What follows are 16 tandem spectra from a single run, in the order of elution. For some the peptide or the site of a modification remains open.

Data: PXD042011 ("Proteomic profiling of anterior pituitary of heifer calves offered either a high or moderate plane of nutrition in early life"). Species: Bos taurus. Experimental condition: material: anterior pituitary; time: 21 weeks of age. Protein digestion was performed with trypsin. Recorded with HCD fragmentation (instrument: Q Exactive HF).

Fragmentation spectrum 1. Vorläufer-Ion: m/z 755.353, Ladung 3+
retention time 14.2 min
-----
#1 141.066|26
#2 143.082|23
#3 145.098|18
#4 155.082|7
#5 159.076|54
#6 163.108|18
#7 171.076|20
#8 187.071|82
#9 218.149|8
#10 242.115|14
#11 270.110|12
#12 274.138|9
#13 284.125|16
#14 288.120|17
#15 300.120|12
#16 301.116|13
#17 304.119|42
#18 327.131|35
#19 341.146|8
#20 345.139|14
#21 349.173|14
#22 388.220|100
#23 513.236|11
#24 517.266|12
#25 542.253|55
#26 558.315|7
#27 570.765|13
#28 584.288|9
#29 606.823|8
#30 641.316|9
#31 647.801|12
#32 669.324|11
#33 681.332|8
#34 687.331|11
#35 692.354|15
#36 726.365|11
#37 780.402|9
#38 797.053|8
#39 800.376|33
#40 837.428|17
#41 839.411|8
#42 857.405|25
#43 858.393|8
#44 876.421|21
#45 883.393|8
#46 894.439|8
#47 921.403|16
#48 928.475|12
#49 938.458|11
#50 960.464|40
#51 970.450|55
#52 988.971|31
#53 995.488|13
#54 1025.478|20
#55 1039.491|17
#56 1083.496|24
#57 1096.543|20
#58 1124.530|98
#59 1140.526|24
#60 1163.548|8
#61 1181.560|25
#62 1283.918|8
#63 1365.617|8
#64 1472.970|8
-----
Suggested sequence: none found
Measured neutral mass: 2263.037 Da

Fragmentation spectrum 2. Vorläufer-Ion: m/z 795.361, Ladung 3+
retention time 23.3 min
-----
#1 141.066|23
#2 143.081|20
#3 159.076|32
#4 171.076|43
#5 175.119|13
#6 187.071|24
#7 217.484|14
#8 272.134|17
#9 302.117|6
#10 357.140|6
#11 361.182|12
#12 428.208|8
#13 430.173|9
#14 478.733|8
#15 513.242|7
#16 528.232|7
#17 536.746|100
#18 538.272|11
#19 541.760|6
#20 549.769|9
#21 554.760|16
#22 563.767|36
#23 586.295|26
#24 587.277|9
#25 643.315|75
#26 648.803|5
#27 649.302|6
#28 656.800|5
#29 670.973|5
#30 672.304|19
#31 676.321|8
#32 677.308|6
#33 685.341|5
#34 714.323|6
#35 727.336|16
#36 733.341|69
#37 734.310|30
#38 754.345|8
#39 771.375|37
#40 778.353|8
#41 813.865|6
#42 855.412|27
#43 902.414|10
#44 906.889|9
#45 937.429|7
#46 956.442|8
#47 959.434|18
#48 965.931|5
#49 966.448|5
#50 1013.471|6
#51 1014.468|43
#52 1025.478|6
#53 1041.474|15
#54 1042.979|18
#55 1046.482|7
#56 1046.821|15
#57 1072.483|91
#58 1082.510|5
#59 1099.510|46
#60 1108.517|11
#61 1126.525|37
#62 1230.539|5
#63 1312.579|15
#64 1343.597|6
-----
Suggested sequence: GEP(+15.99)GPGGRP(+15.99)GFP(+15.99)GTP(+15.99)GMQGPQGER
How sure: 70%
Alternatives: other, 30%
Measured neutral mass: 2383.061 Da
Explained peaks: y1 (175.119), y3 (361.182), y5 (586.295), y6 (643.315), y7 (771.375), y8 (902.414), y9 (959.434), y10 (1072.483), y10(2+) (536.746), y12 (1230.539), y13 (1343.597), y13(2+) (672.304), y18(2+) (937.429), y20(2+) (1014.468), y21(2+) (1042.979), y22(2+) (1099.510), y22(3+) (733.341), b2 (187.071), b4 (357.140), b11 (1041.474), b14 (1312.579), b14(2+) (656.800), y7-17 (754.345), y10-17(2+) (528.232), a2 (159.076), internal P(+15.99)G-28 (143.081), internal P(+15.99)G (171.076), internal P(+15.99)GM (302.117), internal P(+15.99)GMQ (430.173), internal P(+15.99)GPGGR (538.272)

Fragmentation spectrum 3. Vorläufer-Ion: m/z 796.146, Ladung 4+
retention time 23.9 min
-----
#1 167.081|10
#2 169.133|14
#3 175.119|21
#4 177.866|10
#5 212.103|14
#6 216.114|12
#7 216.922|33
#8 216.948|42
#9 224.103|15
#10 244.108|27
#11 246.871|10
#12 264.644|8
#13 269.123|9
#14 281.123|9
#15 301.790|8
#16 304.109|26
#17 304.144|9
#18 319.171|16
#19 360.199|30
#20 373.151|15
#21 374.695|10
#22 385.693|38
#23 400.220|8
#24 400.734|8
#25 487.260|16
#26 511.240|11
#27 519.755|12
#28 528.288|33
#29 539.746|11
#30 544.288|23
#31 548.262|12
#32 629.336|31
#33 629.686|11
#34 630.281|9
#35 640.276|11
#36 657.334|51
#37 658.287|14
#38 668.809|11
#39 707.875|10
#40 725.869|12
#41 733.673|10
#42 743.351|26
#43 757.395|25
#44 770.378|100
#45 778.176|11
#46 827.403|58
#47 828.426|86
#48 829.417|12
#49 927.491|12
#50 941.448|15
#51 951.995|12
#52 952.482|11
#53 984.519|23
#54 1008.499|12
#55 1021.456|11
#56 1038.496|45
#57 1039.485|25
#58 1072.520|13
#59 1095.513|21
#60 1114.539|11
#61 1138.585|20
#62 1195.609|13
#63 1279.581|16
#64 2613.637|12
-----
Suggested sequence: GTKGPKGENGP(+15.99)VGPTGPVGAAGPSGPNGP(+15.99)P(+15.99)GPAGSR
How sure: 15%
Alternatives: GTKGP(+15.99)KGENGPVGPTGPVGAAGPSGPNGP(+15.99)P(+15.99)GPAGSR, 15%; other, 70%
Localization is not certain.
Measured neutral mass: 3180.555 Da
Explained peaks (first sequence): y1 (175.119), y3 (319.171), y5 (487.260), y6 (544.288), y7 (657.334), y8 (770.378), y8(2+) (385.693), y9 (827.403), y10 (941.448), y11 (1038.496), y11(2+) (519.755), y12 (1095.513), y12(2+) (548.262), y14 (1279.581), y15(2+) (668.809), y34(3+) (1008.499), b12 (1138.585), b13 (1195.609), b16(2+) (725.869), b22(2+) (951.995), b25(2+) (1072.520), y11-17 (1021.456), y11-17(2+) (511.240), y12-17(2+) (539.746), internal PN (212.103), internal GPN (269.123)

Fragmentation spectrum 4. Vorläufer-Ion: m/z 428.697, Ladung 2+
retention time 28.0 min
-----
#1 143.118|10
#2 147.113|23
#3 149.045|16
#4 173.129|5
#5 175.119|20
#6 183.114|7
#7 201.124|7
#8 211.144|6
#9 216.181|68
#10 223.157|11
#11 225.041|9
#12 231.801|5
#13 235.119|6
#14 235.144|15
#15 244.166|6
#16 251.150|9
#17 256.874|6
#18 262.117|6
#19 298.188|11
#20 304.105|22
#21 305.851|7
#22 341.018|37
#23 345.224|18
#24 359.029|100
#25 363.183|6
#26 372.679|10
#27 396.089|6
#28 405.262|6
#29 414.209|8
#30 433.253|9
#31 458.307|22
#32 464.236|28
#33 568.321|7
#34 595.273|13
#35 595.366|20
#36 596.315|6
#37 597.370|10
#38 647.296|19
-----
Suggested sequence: GGFMTSEK
How sure: 70%
Alternatives: other, 30%
Measured neutral mass: 855.379 Da
Explained peaks: y1 (147.113), y3 (363.183), y4 (464.236), y5 (595.273), b3 (262.117)

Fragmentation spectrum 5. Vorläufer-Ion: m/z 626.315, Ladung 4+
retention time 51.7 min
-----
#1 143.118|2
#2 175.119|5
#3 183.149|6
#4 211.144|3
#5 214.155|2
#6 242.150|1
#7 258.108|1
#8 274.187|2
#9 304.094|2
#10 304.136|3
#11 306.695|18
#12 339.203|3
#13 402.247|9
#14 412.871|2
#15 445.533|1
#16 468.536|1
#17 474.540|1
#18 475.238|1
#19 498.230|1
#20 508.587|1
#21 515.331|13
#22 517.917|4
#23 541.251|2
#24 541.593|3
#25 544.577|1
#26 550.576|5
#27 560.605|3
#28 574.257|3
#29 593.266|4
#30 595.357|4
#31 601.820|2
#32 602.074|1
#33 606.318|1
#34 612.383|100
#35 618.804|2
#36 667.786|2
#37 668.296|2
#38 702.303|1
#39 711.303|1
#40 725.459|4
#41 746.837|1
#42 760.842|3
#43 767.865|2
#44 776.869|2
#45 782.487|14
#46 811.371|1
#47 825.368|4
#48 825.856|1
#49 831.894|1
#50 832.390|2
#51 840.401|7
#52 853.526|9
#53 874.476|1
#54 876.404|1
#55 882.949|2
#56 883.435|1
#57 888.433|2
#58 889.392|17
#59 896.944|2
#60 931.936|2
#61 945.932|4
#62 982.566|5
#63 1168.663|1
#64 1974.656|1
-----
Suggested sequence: RGWRPNS(+79.97)REDSVEAGLPLQVR
How sure: 80%
Alternatives: other, 20%
Measured neutral mass: 2501.231 Da
Explained peaks: y1 (175.119), y2 (274.187), y3 (402.247), y4 (515.331), y5 (612.383), y5(2+) (306.695), y6 (725.459), y7 (782.487), y8 (853.526), y9 (982.566), y11 (1168.663), b10(2+) (667.786), b10(3+) (445.533), b11(2+) (711.303), b11(3+) (474.540), b12(2+) (760.842), b13(2+) (825.368), b13(3+) (550.576), b14(3+) (574.257), b15(2+) (889.392), b15(3+) (593.266), b16(2+) (945.932), y5-17 (595.357), b10-98(2+) (618.804), b11-18(2+) (702.303), b15-98(2+) (840.401), b16-98(2+) (896.944), parent-98(4+) (601.820), internal LP-28 (183.149), internal LP (211.144), internal LQ-28 (214.155), internal LQ (242.150), internal EAG (258.108), internal PLQ (339.203), parent-98(4+) 13C (602.074)

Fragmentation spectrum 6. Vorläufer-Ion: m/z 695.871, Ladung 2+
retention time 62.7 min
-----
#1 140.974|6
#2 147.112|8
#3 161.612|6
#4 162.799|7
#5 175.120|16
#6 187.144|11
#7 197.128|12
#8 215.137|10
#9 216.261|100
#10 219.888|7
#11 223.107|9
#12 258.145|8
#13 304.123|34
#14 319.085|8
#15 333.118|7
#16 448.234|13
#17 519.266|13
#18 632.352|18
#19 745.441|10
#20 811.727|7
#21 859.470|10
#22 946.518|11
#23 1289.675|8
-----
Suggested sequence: LTTESNLLAC(+57.02)IR
How sure: 99%
Bonds covered: 8 of 11
Measured neutral mass: 1389.727 Da
Cleavage: one end was not made by the enzyme
Explained peaks: y1 (175.120), y3 (448.234), y4 (519.266), y5 (632.352), y6 (745.441), y7 (859.470), y8 (946.518), b2 (215.137), b2-18 (197.128), a2 (187.144)

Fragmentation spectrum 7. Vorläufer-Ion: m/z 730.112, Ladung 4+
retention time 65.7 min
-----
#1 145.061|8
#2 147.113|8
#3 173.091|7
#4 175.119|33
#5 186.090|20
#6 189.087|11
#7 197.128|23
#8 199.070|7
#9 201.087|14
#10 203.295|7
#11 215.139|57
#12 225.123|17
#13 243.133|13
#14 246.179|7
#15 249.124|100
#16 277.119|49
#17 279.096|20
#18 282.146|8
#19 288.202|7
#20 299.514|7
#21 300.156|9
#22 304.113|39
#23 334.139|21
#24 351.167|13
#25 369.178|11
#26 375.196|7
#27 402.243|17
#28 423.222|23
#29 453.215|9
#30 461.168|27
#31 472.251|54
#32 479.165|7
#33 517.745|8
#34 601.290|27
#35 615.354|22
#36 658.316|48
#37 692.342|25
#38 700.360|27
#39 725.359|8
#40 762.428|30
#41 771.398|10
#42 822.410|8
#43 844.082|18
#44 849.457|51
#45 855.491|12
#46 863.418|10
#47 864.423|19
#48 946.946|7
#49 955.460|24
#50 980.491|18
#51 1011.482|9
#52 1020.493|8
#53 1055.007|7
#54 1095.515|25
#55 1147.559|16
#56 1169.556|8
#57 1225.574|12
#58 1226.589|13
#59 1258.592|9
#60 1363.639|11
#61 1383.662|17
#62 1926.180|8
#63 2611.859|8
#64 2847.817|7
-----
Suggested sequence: EIGSPPLDPTEHFLPEEEKLPEQER with an M+1 precursor
How sure: 90%
Bonds covered: 9 of 24
Protein match: KIF-binding protein (KIFBP, Q3SYS9)
Residues: 175-199
Protein's organism: Bos taurus
Measured neutral mass: 2916.419 Da (M+1 peak)
Explained peaks: y1 (175.119), y5 (658.316), y6 (771.398), y11 (1383.662), y11(2+) (692.342), y13(2+) (822.410), y15(2+) (955.460), y21(3+) (844.082), b2 (243.133), b3 (300.156), y15-17(2+) (946.946), b2-18 (225.123), b3-18 (282.146), b4-18 (369.178), a2 (215.139), parent-18(4+) (725.359), internal PPLD (423.222)

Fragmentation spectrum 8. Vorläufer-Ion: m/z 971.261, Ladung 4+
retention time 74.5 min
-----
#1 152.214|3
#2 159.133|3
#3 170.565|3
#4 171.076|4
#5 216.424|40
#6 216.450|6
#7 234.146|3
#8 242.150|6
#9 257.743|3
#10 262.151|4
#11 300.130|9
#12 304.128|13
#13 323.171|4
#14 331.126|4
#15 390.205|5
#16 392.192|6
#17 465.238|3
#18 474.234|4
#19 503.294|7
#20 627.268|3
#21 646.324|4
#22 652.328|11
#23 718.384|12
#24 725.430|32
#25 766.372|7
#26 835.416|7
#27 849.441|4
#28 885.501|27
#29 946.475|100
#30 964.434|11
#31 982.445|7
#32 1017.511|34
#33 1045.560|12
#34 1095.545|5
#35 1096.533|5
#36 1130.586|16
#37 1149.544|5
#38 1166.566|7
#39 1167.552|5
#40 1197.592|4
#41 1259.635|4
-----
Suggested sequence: RVEIQVPKPAEGPASPIPPQSLENSELAPMSQLQSR with an M+1 precursor
How sure: 90%
Bonds covered: 10 of 35
Protein match: Septin 9 (SEPTIN9, A0A3Q1MB56)
Residues: 186-221
Protein's organism: Bos taurus
Measured neutral mass: 3881.015 Da (M+1 peak)
Explained peaks: y2 (262.151), y3 (390.205), y4 (503.294), y6 (718.384), y8 (946.475), y9 (1017.511), y10 (1130.586), y11 (1259.635), b6 (725.430), b17(2+) (885.501), internal IQ (242.150), internal PPQ (323.171), internal ENS (331.126), internal PPQSLE (652.328)

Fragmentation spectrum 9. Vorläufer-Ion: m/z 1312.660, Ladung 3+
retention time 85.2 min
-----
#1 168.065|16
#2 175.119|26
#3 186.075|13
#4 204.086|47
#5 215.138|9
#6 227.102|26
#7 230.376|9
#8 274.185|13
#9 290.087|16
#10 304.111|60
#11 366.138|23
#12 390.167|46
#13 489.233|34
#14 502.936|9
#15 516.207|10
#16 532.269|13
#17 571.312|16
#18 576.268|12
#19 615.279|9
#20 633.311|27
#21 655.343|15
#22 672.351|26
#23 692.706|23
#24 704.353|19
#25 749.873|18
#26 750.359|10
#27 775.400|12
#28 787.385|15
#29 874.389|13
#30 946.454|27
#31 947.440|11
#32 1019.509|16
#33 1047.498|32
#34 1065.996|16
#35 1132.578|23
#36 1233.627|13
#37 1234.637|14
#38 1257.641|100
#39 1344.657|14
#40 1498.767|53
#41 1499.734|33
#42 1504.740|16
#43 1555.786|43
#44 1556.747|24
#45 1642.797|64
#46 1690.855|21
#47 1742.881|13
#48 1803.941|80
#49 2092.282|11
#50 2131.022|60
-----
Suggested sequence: TLENLTPDTKYEVSVIPEYVSGPGSPLTGNAATEEVR with an M+2 precursor
How sure: 99%
Bonds covered: 19 of 36
Protein match: Collagen alpha-1(XII) chain (COL12A1, F1N401)
Residues: 778-814
Protein's organism: Bos taurus
Measured neutral mass: 3934.958 Da (M+2 peak)
Explained peaks: y1 (175.119), y2 (274.185), y4 (532.269), y5 (633.311), y6 (704.353), y7 (775.400), y9 (946.454), y10 (1047.498), y12 (1257.641), y13 (1344.657), y15 (1498.767), y15(2+) (749.873), y16 (1555.786), y17 (1642.797), y21 (2131.022), b2 (215.138), b5 (571.312), b6 (672.351), b13 (1504.740), b15 (1690.855), b16 (1803.941), b6-17 (655.343), b14-18(2+) (787.385), internal PE (227.102), internal PEY (390.167), internal PEYV (489.233), internal PEYVS (576.268)

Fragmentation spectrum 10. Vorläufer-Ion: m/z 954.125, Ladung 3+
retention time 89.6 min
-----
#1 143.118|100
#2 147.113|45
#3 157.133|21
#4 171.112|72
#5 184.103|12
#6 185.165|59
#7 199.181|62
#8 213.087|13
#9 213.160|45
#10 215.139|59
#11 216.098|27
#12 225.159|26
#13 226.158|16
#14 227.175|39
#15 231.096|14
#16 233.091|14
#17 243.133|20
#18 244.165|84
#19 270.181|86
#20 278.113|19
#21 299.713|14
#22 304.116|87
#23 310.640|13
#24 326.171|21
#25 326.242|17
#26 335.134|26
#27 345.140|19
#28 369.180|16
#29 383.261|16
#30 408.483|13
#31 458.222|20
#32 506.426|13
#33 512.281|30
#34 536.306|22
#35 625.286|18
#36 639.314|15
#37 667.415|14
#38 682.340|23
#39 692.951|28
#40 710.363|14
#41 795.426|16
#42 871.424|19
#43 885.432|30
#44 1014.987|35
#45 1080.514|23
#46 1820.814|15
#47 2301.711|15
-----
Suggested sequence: EITENLMTTGDLDQDGKISFDEFIK with an M+1 precursor
How sure: 90%
Bonds covered: 7 of 24
Protein match: Lymphocyte cytosolic protein 1 (LCP1, A0A3Q1LSN0)
Residues: 52-76
Protein's organism: Bos taurus
Measured neutral mass: 2859.353 Da (M+1 peak)
Explained peaks: y1 (147.113), y4 (536.306), y5(2+) (326.171), y7 (885.432), y18(2+) (1014.987), y19(2+) (1080.514), b2 (243.133), b6-18 (682.340), a2 (215.139)

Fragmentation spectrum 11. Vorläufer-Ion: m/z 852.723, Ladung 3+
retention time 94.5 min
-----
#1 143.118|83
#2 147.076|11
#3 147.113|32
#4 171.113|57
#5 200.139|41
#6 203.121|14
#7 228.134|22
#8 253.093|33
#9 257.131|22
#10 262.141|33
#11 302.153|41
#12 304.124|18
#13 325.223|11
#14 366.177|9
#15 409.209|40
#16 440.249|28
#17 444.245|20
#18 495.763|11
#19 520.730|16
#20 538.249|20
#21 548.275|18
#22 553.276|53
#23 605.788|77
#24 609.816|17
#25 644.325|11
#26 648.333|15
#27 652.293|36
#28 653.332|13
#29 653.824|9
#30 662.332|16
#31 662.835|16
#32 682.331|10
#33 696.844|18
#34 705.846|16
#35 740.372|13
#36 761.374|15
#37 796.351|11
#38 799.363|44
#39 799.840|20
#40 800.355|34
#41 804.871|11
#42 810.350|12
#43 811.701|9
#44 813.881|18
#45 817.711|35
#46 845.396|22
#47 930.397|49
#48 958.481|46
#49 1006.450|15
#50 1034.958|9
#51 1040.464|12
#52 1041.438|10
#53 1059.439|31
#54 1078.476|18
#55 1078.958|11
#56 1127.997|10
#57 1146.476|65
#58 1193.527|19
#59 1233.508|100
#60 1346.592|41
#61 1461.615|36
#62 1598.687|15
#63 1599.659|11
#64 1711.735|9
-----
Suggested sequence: AVMVSH(+57.02)YIHDLSSEMFNEFDK
How sure: 70%
Alternatives: other, 30%
Measured neutral mass: 2555.147 Da
Explained peaks: y1 (147.113), y2 (262.141), y3 (409.209), y4 (538.249), y5 (652.293), y6 (799.363), y7 (930.397), y8 (1059.439), y9 (1146.476), y10 (1233.508), y11 (1346.592), y12 (1461.615), y13 (1598.687), y13(2+) (799.840), y16(2+) (1034.958), y17(2+) (1078.476), y18(2+) (1127.997), y19(2+) (1193.527), b2 (171.113), b3 (302.153), b6 (682.331), b7 (845.396), b8 (958.481), b9(2+) (548.275), b10(2+) (605.788), b11(2+) (662.332), b12(2+) (705.846), b14(2+) (813.881), y8-18 (1041.438), b11-18(2+) (653.332), b12-18(2+) (696.844), b14-18(2+) (804.871), a2 (143.118), internal HD (253.093), internal IHD (366.177), b11(2+) 13C (662.835)

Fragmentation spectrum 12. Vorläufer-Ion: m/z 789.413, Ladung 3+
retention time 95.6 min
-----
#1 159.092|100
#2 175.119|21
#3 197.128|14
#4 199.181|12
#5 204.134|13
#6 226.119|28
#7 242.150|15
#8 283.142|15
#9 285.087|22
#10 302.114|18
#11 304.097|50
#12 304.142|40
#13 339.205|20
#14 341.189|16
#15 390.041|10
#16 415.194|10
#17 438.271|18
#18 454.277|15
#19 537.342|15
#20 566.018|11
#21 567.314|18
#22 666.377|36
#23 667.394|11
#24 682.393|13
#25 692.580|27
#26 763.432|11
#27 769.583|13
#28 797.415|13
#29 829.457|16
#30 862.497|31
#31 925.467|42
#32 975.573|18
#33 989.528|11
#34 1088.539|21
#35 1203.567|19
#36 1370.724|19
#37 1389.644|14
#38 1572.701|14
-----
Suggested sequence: VPQLVEPVLWDYGADLDLHGK with an M+2 precursor
How sure: 98%
Bonds covered: 15 of 20
Protein match: Hexosaminidase D (HEXD, A6QNR0)
Residues: 206-226
Protein's organism: Bos taurus
Measured neutral mass: 2365.217 Da (M+2 peak)
Explained peaks: y2 (204.134), y3 (341.189), y4 (454.277), y6 (682.393), y7 (797.415), y9 (925.467), y10 (1088.539), y11 (1203.567), y12 (1389.644), b2 (197.128), b4 (438.271), b5 (537.342), b6 (666.377), b7 (763.432), b8 (862.497), b9 (975.573), internal PQ (226.119), internal QL (242.150), internal WD (302.114), internal PQL (339.205), internal LWD (415.194), internal PQLVE (567.314), imm. W (159.092)

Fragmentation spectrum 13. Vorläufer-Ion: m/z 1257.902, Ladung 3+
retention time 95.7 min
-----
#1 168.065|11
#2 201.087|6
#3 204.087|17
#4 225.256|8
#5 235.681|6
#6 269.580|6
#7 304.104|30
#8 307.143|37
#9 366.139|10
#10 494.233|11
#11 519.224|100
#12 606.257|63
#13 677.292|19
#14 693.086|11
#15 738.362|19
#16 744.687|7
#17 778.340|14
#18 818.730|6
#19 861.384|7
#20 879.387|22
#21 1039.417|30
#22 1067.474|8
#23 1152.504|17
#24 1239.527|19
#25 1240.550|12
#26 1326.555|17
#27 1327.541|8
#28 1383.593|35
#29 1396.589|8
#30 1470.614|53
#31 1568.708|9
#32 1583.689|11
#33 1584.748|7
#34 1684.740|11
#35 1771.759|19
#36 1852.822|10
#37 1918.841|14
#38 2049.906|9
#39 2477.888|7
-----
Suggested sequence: EQHVLMAEEVDDATNGLFSTLSGSSIC(+57.02)TTASPDC(+57.02)K with an M+1 precursor
How sure: 98%
Bonds covered: 21 of 34
Protein match: von Willebrand factor A domain-containing protein 2 (VWA2, A0AAA9SUQ2)
Residues: 202-236
Protein's organism: Bos taurus
Measured neutral mass: 3770.684 Da (M+1 peak)
Explained peaks: y2 (307.143), y4 (519.224), y5 (606.257), y6 (677.292), y7 (778.340), y8 (879.387), y9 (1039.417), y10 (1152.504), y11 (1239.527), y12 (1326.555), y13 (1383.593), y14 (1470.614), y15 (1583.689), y16 (1684.740), y17 (1771.759), y18 (1918.841), b4 (494.233), b6 (738.362), b9 (1067.474), b12 (1396.589), b14 (1568.708), b17 (1852.822), y8-18 (861.384), internal AE (201.087)

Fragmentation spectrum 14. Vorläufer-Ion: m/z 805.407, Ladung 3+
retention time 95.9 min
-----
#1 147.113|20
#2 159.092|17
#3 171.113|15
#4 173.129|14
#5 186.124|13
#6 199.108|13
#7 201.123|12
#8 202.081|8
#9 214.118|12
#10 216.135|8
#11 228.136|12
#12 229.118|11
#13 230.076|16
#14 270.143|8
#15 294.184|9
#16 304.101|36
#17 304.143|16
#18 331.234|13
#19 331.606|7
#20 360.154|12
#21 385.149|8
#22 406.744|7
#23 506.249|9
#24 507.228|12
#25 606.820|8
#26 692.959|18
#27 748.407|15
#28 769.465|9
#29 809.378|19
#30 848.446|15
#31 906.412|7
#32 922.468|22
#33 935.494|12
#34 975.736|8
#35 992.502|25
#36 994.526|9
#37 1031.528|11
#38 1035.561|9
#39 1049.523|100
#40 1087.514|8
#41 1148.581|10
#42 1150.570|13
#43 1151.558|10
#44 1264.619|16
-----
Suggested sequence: SSKPFDFILDNVGGSTETWALK with an M+2 precursor
How sure: 98%
Bonds covered: 11 of 21
Protein match: NAD(P)H oxidoreductase RTN4IP1, mitochondrial (RTN4IP1, Q0VC50)
Residues: 266-287
Protein's organism: Bos taurus
Measured neutral mass: 2413.199 Da (M+2 peak)
Explained peaks: y1 (147.113), y3 (331.234), y7 (848.446), y8 (935.494), y9 (992.502), y10 (1049.523), y11 (1148.581), b7 (809.378), b8 (922.468), b9 (1035.561), b10 (1150.570), b11 (1264.619), y10-18 (1031.528), internal NV-28 (186.124), internal LD-28 (201.123), internal GGS (202.081), internal NV (214.118), internal SK (216.135), internal LD (229.118), internal DN (230.076), internal PFD (360.154), imm. W (159.092)

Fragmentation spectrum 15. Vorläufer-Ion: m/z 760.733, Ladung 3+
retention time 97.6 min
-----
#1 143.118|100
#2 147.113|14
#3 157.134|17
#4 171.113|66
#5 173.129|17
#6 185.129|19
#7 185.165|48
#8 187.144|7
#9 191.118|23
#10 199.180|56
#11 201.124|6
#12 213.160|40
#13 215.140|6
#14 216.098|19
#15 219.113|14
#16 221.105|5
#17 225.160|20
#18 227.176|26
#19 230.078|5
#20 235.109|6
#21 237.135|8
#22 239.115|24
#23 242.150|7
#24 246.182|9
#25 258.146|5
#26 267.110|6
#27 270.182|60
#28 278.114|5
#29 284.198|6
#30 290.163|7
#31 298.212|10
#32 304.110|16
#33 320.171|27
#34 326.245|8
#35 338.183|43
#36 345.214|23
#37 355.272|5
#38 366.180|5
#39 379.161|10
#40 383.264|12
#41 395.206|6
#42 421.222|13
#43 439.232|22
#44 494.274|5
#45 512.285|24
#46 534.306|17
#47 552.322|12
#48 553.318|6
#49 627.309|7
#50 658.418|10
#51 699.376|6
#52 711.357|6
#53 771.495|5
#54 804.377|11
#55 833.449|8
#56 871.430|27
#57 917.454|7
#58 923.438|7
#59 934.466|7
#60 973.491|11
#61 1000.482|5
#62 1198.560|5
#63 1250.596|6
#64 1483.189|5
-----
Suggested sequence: IALDHNQMFQYFITIVPTK with an M+1 precursor
How sure: 60%
Alternatives: other, 40%
Measured neutral mass: 2279.177 Da (M+1 peak)
Explained peaks: y1 (147.113), y3 (345.214), y6 (658.418), y7 (771.495), b2 (185.129), b3 (298.212), b8 (923.438), b10 (1198.560), y5-18(2+) (270.182), a2 (157.134)

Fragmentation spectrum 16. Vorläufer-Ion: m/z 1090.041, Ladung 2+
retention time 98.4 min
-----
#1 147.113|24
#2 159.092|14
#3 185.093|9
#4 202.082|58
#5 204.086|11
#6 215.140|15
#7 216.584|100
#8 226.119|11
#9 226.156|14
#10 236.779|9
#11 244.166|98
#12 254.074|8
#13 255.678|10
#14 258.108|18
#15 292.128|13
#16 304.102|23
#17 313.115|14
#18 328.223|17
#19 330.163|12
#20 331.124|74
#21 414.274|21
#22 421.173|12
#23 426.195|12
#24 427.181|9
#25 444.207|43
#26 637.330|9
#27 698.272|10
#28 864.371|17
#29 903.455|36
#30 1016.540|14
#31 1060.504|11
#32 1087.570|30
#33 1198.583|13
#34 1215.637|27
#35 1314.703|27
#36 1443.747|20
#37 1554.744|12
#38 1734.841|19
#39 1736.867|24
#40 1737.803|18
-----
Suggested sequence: NSEIYQEVQAIC(+57.02)DTLGIPK with an M+1 precursor
How sure: 99%
Bonds covered: 12 of 18
Protein match: Family with sequence similarity 98 member B (FAM98B, A0AAA9T5P2)
Residues: 143-161
Protein's organism: Bos taurus
Measured neutral mass: 2178.067 Da (M+1 peak)
Explained peaks: y1 (147.113), y2 (244.166), y4 (414.274), y8 (903.455), y9 (1016.540), y10 (1087.570), y11 (1215.637), y12 (1314.703), y13 (1443.747), b2 (202.082), b3 (331.124), b4 (444.207), b7 (864.371), y2-18 (226.156), b3-18 (313.115), b4-18 (426.195), b4-17 (427.181), internal TL (215.140), internal QE (258.108), internal YQ (292.128), internal SEI (330.163), internal YQE (421.173)